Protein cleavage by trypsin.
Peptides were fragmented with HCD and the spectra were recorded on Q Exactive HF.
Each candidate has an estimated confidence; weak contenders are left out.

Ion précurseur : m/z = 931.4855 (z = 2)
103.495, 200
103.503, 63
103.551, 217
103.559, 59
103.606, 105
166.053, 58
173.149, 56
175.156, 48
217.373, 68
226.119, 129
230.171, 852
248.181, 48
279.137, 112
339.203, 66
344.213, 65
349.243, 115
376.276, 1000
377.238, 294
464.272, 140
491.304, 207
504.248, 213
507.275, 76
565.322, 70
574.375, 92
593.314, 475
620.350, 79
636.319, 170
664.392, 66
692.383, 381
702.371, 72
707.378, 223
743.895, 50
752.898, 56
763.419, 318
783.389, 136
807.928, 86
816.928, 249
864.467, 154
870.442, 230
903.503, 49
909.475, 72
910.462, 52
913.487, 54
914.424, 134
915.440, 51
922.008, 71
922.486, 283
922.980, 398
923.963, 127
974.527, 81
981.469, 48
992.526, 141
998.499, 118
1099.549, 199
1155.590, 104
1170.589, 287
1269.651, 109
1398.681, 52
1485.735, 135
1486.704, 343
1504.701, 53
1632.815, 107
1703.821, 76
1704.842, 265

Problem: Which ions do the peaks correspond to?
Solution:
376.276  y1 +K[TMT6plex]
491.304  y2 +D
620.350  y3 +E
707.378  y4 +S
870.442  y5 +Y
998.499  y6 +Q
1099.549  y7 +T
1170.589  y8 +A
1269.651  y9 +V
1485.735  y11 +SE
377.238  b1 +[TMT6plex]-F
464.272  b2 +S
593.314  b3 +E
692.383  b4 +V
763.419  b5 +A
864.467  b6 +T
992.526  b7 +Q
1155.590  b8 +Y
1486.704  b11 +SED
981.469  y6-NH3
349.243  a1
565.322  a3
664.392  a4
922.486  precursor-H2O(2+)
230.171  tag ion
922.980  precursor-H2O(2+) isotope

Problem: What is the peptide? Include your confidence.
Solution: [TMT6plex]-FSEVATQYSEDK[TMT6plex] (prob. 0.99)

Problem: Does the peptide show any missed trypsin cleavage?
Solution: Missed cleavages: none.

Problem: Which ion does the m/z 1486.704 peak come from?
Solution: The ion observed at m/z 1486.704 is b11. It represents the first 11 residues (FSEVATQYSED), charge 1+.

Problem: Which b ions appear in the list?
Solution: b1, b2, b3, b4, b5, b6, b7, b8 and b11.